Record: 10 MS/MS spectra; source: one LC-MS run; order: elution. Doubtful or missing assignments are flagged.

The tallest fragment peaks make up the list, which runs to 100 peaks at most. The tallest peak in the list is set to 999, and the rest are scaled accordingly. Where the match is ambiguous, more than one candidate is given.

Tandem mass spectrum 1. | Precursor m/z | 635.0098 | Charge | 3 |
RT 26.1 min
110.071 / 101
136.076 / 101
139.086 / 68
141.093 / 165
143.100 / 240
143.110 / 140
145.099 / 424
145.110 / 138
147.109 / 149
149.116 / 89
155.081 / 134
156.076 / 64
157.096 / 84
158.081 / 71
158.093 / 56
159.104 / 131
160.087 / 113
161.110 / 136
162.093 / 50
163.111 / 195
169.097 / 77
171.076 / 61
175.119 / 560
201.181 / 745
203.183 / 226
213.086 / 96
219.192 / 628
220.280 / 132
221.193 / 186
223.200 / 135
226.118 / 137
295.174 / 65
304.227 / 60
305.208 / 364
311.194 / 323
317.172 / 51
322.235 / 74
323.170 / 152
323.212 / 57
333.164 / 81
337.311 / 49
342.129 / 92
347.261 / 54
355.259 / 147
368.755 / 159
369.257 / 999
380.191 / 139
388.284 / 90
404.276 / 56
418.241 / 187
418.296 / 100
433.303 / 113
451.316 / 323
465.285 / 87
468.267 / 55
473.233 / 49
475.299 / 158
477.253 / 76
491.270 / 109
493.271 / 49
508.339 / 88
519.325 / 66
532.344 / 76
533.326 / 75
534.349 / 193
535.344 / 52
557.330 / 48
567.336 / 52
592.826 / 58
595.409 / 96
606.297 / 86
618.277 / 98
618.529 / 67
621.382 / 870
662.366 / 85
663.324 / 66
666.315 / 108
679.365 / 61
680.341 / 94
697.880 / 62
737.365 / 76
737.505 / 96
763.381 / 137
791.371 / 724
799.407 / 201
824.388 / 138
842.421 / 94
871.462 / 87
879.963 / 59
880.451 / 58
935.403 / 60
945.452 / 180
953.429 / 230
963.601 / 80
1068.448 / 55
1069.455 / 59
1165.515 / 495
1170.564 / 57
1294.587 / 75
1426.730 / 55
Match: (itraq8)-K(itraq8)PDESASAFADR picked at isotope +1 (almost certain, 99%)
Modified residues: an iTRAQ 8-plex tag on the N-terminus and an iTRAQ 8-plex tag on K1; Organism: Penaeus vannamei; Neutral mass: 1902.008 Da (M+1 peak)
Explained peaks: 369.257 b1^2, 175.119 y1, 1165.515 y11, 305.208 tag ion, 953.429 y9, 475.299 b3^2, 824.388 y8, 666.315 y6, 737.505 b1, 342.129 int PDE, 662.366 b7^2, 737.365 y7, 697.880 b8^2, 935.403 y9-18, 1069.455 y10 iso1, 158.093 y1-17, 1068.448 y10

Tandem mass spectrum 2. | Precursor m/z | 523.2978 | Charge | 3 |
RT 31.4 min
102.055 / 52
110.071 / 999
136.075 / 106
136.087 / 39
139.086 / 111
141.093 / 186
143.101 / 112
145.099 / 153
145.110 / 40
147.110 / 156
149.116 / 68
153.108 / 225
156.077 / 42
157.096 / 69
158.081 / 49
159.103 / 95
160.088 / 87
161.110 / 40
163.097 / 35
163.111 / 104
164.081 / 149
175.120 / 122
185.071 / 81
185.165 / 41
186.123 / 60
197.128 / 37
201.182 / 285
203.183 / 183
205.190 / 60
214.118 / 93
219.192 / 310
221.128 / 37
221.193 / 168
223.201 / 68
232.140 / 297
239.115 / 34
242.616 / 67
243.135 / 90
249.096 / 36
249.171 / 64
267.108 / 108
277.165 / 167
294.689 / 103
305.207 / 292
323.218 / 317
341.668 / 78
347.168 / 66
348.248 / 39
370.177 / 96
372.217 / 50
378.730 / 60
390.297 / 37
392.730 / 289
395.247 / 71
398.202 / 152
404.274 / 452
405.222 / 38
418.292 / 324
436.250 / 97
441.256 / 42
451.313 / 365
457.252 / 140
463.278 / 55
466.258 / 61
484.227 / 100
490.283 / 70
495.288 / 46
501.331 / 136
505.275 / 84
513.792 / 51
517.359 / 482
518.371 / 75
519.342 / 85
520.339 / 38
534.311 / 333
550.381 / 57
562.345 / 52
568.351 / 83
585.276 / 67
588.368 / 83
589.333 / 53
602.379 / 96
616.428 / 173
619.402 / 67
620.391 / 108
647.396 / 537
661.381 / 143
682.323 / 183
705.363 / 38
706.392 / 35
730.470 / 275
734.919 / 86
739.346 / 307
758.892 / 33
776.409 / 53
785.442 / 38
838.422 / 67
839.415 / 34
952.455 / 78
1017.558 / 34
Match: (itraq8)-VLVNVGPTHDGR (almost certain, 99%)
Modified residues: an iTRAQ 8-plex tag on the N-terminus; Organism: Penaeus vannamei; Neutral mass: 1566.872 Da
Explained peaks: 110.071 imm(H), 517.359 b2, 404.274 b1, 739.346 y7, 232.140 y2, 730.470 b4, 682.323 y6, 616.428 b3, 175.120 y1, 484.227 y4, 370.177 y7^2, 341.668 y6^2, 952.455 y9, 242.616 y4^2, 585.276 y5, 838.422 y8, 347.168 y3

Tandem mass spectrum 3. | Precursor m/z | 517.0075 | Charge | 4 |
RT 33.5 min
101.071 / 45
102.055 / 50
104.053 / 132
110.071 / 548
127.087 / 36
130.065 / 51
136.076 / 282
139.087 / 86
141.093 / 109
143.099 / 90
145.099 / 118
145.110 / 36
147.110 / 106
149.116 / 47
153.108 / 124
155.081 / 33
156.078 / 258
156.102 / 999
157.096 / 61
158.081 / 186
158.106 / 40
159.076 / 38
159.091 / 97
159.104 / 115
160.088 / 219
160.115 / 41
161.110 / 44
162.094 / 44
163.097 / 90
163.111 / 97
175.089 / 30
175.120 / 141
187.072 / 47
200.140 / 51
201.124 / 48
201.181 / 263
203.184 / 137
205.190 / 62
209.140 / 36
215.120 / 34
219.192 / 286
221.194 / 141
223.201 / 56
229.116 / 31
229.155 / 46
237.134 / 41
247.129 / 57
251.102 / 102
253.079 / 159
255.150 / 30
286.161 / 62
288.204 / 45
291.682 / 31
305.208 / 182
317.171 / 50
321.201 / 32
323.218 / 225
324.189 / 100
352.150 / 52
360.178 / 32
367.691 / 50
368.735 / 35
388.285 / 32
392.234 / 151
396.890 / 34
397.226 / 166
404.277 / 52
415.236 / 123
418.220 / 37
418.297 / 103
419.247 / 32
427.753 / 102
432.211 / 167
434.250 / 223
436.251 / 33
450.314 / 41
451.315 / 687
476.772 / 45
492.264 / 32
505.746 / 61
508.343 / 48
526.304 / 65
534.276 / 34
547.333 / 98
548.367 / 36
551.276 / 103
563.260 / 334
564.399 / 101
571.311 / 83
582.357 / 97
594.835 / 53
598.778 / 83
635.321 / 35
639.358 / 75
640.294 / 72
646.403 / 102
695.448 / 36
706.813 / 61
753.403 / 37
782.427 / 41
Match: (itraq8)-EHYEFDATDAMK(itraq8) (almost certain, 99%)
Modified residues: an iTRAQ 8-plex tag on the N-terminus and an iTRAQ 8-plex tag on K12; Neutral mass: 2064.001 Da
Explained peaks: 451.315 y1, 110.071 imm(H), 563.260 b6^2, 136.076 imm(Y), 434.250 b1, 432.211 b4^2, 104.053 imm(M), 582.357 y2, 571.311 b2, 598.778 b7^2, 640.294 b8-18^2, 286.161 b2^2, 706.813 b9^2, 505.746 b5^2, 102.055 imm(E), 367.691 b3^2, 291.682 y2^2

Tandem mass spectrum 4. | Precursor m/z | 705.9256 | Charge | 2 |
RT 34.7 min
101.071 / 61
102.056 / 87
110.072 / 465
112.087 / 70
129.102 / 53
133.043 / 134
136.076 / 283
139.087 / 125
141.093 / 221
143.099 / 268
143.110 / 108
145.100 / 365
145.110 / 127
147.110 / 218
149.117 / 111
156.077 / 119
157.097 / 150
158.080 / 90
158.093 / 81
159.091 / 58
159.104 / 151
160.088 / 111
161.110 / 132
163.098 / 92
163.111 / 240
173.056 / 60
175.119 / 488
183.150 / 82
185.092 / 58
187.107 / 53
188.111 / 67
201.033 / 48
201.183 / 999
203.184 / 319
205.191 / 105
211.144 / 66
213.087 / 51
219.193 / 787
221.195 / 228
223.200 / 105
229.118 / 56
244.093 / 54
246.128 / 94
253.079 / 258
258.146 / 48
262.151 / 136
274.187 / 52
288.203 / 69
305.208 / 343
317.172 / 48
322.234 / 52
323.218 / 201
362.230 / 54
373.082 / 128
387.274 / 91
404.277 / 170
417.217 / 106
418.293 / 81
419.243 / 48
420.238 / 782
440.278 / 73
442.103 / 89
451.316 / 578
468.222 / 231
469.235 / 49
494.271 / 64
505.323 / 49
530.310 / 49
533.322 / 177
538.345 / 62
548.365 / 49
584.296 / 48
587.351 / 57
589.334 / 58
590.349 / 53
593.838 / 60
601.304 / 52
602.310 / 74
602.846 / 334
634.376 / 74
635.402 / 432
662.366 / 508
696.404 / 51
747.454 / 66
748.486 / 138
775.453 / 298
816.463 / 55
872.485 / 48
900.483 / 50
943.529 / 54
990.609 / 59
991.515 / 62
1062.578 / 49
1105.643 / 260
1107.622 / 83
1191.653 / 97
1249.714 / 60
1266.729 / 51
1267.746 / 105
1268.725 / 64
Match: (itraq8)-DLELPSK(itraq8) picked at isotope +1 (almost certain, 99%)
Modified residues: an iTRAQ 8-plex tag on the N-terminus and an iTRAQ 8-plex tag on K7; Organism: Penaeus vannamei; Neutral mass: 1409.837 Da (M+1 peak)
Explained peaks: 420.238 b1, 451.316 y1, 662.366 b3, 635.402 y3, 775.453 b4, 533.322 b2, 748.486 y4, 102.056 imm(E), 634.376 a3, 747.454 a4, 538.345 y2, 990.609 y6, 505.323 a2

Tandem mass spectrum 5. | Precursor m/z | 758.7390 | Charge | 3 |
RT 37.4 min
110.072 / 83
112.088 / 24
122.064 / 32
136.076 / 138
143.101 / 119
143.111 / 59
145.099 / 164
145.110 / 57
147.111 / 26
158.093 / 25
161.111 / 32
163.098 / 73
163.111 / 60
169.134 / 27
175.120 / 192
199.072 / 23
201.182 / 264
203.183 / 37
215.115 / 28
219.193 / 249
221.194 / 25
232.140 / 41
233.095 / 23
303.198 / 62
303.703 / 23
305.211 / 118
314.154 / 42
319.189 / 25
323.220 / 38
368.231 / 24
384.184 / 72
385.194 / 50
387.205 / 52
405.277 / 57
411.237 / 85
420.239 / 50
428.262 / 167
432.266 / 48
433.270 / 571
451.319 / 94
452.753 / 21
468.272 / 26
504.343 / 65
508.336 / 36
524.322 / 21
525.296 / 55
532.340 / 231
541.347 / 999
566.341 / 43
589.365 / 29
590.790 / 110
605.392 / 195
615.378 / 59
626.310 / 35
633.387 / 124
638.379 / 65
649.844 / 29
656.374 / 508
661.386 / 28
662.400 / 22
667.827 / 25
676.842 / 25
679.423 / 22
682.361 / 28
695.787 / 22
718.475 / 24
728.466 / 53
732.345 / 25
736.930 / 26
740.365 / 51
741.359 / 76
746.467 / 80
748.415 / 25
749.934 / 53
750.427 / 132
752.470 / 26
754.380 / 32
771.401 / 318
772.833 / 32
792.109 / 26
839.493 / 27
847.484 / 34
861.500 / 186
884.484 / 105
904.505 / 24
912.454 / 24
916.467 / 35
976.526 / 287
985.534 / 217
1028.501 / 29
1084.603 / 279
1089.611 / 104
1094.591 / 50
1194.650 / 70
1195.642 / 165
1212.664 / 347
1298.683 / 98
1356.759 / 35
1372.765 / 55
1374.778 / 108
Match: (itraq8)-N(deam)QISVGSQ(deam)SEVSFPGK(itraq8) (more likely than not, 70%); or (itraq8)-N(deam)QISVGSQSEVSFPGK(itraq8) picked at isotope +1 (less likely, 15%)
The 1 Da shift has two readings: isotope or deamidation.
Organism: Penaeus vannamei; Neutral mass: 2273.195 Da
Explained peaks for the first candidate: 605.392 y3, 633.387 a3, 305.211 tag ion, 451.319 y1, 303.198 y3^2, 525.296 y7-18^2, 420.239 b1, 508.336 y2, 847.484 b5, 661.386 b3, 839.493 y5, 748.415 b4, 904.505 b6

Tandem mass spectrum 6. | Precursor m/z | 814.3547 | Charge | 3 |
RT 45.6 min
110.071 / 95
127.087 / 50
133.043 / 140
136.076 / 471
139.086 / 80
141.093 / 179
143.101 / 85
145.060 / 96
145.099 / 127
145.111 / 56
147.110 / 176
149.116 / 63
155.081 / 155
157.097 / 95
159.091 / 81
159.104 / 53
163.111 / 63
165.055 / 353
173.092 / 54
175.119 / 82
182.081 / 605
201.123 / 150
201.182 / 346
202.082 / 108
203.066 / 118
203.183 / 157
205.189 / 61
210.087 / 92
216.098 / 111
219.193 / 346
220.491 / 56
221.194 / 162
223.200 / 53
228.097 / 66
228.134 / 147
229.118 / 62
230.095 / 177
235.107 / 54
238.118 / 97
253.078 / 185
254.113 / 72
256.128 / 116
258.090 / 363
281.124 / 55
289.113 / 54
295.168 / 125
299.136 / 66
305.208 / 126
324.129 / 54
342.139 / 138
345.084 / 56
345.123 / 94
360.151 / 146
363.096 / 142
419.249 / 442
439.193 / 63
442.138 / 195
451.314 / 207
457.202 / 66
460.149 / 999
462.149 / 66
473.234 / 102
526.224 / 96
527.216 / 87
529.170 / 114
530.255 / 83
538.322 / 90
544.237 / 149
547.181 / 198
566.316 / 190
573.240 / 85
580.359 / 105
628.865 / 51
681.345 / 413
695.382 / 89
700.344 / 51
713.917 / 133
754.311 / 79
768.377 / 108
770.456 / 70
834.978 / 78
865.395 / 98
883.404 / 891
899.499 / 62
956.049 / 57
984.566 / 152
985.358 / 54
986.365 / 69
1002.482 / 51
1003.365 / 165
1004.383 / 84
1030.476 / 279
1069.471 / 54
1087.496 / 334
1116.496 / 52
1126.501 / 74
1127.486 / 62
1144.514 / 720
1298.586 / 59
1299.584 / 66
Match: (itraq8)-NFDSDFGGPGTSNSPC(cam)SDIY (almost certain, 99%)
Modified residues: an iTRAQ 8-plex tag on the N-terminus and carbamidomethylation on C16; Organism: Penaeus vannamei; Neutral mass: 2440.042 Da
Explained peaks: 460.149 int PC(cam)SD, 883.404 b5, 1144.514 b8, 182.081 y1, 136.076 imm(Y), 419.249 b1, 681.345 b3, 1087.496 b7, 1030.476 b6, 566.316 b2, 544.237 int PGTSNS, 360.151 int GTSN, 363.096 int C(cam)SD, 133.043 imm(C(cam)), 295.168 y2, 256.128 int PGT, 768.377 b4, 865.395 b5-18, 238.118 int PGT-18, 345.123 int SPC(cam), 538.322 a2, 754.311 y6, 1126.501 b8-18, 1299.584 b10 iso1, 457.202 int PGTSN, 1127.486 b8-17, 1298.586 b10, 345.084 int C(cam)SD-18, 1069.471 b7-18, 289.113 int SNS, 1002.482 a6

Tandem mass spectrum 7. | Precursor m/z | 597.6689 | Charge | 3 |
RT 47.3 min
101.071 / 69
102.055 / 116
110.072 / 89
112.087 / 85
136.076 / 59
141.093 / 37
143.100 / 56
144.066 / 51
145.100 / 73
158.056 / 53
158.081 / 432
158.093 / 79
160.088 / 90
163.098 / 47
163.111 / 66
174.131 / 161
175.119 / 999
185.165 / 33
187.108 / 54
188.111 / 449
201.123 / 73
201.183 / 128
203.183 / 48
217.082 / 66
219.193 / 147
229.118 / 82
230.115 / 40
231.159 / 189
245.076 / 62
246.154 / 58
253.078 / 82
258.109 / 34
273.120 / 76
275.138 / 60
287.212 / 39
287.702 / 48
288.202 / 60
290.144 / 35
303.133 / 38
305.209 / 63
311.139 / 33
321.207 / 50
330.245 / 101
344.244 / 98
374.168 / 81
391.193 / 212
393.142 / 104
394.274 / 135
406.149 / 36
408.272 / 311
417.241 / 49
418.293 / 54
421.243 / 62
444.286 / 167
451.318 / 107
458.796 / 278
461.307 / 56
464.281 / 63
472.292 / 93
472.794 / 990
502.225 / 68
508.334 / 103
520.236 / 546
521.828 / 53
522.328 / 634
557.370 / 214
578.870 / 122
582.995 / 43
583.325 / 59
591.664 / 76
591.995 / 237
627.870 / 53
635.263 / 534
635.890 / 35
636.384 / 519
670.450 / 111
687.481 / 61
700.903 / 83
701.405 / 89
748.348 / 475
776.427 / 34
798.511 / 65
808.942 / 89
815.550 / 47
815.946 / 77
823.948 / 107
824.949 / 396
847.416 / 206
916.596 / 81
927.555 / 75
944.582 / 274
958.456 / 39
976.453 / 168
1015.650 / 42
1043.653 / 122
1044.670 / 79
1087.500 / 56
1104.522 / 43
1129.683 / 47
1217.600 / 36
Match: (itraq8)-RILQGFQRQ(-nh3)SDR (less likely, 25%); or (itraq8)-RILQGFQ(-nh3)RQSDR (less likely, 25%); or none of these (about even, 50%)
The peaks do not settle the modification site.
Neutral mass: 1789.985 Da
Explained peaks for the first candidate: 175.119 y1, 408.272 b4^2, 591.995 precursor-17^3, 557.370 b2-17, 231.159 b1^2, 976.453 y8, 670.450 b3-17, 344.244 b3^2, 808.942 b11^2, 112.087 imm(R-17), 158.093 y1-17, 591.664 precursor-18^3, 273.120 y2-17, 101.071 imm(Q), 798.511 b4-17, 687.481 b3, 1087.500 y9-17, 461.307 b1, 287.702 b2^2, 815.550 b4, 1129.683 b7-18, 1104.522 y9, 958.456 y8-18, 1217.600 y10, 290.144 y2

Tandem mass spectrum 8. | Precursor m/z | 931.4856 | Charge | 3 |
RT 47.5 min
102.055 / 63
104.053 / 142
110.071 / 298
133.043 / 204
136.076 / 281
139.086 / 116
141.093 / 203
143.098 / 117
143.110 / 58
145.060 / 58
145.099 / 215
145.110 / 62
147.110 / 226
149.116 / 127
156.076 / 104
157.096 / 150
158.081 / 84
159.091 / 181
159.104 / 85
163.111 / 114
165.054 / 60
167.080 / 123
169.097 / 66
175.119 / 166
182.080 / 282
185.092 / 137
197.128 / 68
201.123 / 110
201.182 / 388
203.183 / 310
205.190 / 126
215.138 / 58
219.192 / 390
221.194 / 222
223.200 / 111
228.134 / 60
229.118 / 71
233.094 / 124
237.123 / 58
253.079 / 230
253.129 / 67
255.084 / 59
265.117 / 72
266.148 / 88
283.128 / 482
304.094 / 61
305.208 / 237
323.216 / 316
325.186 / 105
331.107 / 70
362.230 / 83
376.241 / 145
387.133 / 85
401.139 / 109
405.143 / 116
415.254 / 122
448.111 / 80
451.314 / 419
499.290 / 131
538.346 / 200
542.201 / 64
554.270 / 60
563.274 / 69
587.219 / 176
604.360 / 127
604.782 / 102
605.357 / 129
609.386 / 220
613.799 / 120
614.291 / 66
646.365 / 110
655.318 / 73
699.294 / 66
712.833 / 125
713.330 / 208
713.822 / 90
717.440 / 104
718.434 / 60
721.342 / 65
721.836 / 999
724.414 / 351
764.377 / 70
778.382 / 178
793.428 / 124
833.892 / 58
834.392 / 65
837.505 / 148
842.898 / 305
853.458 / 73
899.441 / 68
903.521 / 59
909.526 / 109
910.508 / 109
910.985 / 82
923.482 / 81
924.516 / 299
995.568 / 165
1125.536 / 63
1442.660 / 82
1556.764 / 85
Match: (itraq8)-GHFFMSNTTDIELASIDASK(itraq8) (almost certain, 99%)
Modified residues: an iTRAQ 8-plex tag on the N-terminus and an iTRAQ 8-plex tag on K20; Organism: Penaeus vannamei; Neutral mass: 2791.435 Da
Explained peaks: 721.836 b10^2, 451.314 y1, 724.414 y4, 842.898 b12^2, 924.516 y6, 110.071 imm(H), 609.386 y3, 713.330 b10-17^2, 538.346 y2, 778.382 b11^2, 995.568 y7, 837.505 y5, 104.053 imm(M), 499.290 b2, 712.833 b10-18^2, 793.428 b4, 613.799 b8^2, 646.365 b3, 362.230 b1, 1442.660 b10, 655.318 b9-18^2, 563.274 b7^2, 899.441 b13^2, 834.392 b12-17^2, 1125.536 b7, 102.055 imm(E), 554.270 b7-18^2, 833.892 b12-18^2

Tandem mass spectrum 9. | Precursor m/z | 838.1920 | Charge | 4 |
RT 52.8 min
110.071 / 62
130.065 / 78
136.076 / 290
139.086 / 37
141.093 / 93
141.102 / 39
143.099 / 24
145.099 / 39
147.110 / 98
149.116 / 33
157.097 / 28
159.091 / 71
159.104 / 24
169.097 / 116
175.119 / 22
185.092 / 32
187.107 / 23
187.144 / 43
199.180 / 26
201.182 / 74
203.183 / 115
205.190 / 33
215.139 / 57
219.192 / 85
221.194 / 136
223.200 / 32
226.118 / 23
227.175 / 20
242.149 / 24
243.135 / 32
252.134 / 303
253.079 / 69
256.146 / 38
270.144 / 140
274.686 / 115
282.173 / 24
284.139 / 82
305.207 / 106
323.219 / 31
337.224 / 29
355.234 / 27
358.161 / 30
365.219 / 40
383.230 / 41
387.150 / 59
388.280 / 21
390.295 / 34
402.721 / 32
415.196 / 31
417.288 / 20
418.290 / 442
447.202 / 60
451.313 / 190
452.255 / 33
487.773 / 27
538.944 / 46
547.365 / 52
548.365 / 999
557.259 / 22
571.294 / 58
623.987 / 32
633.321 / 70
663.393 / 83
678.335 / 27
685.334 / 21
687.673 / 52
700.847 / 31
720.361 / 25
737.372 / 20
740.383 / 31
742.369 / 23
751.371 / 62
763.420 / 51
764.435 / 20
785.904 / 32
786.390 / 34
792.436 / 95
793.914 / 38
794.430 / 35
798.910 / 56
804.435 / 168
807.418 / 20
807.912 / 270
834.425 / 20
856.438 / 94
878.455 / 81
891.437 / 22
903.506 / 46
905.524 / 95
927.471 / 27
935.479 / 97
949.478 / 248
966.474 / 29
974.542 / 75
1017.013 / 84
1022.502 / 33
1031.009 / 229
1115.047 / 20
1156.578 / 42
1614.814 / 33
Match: (itraq8)-LMVDDHNRDTLPWYPATILEDPK(itraq8) picked at isotope +2 (almost certain, 99%)
Modified residues: an iTRAQ 8-plex tag on the N-terminus and an iTRAQ 8-plex tag on K23; Organism: Penaeus vannamei; Neutral mass: 3348.739 Da (M+2 peak)
Explained peaks: 548.365 y2, 418.290 b1, 252.134 int PAT-18, 136.076 imm(Y), 807.912 b11^2, 949.478 b13^2, 1031.009 b14^2, 451.313 y1, 270.144 int PAT, 169.097 int PA, 274.686 y2^2, 905.524 y5, 792.436 y4, 856.438 b12^2, 663.393 y3, 284.139 int PW, 878.455 b5, 974.542 y14^2, 159.091 imm(W), 633.321 b13^3, 110.071 imm(H), 751.371 b10^2, 447.202 int PWY, 571.294 b12^3, 215.139 int TL, 798.910 b11-18^2, 687.673 b14^3, 763.420 b4, 538.944 b11^3, 187.144 int TL-28, 1156.578 b17-18^2, 383.230 int PATI, 141.102 int PA-28, 390.295 a1, 1022.502 b14-17^2, 1614.814 b11, 243.135 int LE, 700.847 b9^2, 358.161 int LED, 966.474 b22^3, 199.180 int IL-28, 742.369 b10-18^2, 1115.047 b16^2, 227.175 int IL

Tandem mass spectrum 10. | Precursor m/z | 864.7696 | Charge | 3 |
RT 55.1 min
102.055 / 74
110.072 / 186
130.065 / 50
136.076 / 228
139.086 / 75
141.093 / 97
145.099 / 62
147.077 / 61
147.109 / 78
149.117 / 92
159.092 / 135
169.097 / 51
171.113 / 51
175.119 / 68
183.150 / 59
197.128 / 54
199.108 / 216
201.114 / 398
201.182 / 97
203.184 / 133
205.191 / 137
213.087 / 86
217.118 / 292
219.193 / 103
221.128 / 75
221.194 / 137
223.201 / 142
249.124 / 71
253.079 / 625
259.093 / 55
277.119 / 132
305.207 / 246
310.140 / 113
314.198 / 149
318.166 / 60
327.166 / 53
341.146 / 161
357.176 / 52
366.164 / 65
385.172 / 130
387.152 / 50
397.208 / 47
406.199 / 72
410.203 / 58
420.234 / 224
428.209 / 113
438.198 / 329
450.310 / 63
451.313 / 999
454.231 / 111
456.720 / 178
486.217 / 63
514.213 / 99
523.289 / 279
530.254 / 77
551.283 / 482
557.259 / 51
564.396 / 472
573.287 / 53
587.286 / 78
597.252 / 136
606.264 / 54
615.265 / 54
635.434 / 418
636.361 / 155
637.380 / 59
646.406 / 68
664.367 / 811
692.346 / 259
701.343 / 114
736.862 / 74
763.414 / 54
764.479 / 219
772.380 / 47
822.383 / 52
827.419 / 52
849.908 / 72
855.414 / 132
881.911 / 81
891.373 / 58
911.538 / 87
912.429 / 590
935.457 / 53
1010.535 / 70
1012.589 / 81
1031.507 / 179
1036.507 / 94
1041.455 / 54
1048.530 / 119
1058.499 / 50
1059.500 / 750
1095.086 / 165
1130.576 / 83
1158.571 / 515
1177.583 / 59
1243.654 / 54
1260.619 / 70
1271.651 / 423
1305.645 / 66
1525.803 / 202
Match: (itraq8)-ETGSLEDHIDAALLAIC(cam)STDR picked at isotope +1 (about even, 50%); or none of these (about even, 50%)
Neutral mass: 2591.287 Da (M+1 peak)
Explained peaks: 551.283 y10-18^2, 110.072 imm(H), 1031.507 y9-17, 701.343 b10^2, 1036.507 b7, 587.286 b8^2, 736.862 b11^2, 102.055 imm(E), 175.119 y1, 1305.645 y12, 935.457 y8, 822.383 y7, 772.380 b12^2

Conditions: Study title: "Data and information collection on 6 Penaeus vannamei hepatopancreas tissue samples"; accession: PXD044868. This one is from Penaeus vannamei. Conditions of this sample: material: hepatopancreas; treatment: white spot syndrome virus infection; time: 12 h post infection. The peptides come from proteins digested with trypsin. Source instrument: Q Exactive HF.